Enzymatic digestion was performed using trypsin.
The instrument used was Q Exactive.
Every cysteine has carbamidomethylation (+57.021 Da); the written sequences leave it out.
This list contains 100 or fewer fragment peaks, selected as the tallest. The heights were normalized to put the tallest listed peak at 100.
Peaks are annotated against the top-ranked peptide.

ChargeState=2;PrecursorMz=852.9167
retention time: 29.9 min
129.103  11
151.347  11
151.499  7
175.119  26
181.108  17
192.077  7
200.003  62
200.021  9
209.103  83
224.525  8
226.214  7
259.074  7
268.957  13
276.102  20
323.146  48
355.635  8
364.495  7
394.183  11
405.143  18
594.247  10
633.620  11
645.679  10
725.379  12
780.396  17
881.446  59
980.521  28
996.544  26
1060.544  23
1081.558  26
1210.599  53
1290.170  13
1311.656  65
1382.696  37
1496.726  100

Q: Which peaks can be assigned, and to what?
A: y1 175.119 | a2 181.108 | b2 209.103 | b3 323.146 | b4 394.183 | y7 780.396 | y8 881.446 | y9 980.521 | y10 1081.558 | y11 1210.599 | y12 1311.656 | y13 1382.696 | y14 1496.726

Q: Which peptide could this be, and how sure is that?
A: AHNATETVTGNSIAYR
Conf.: 99%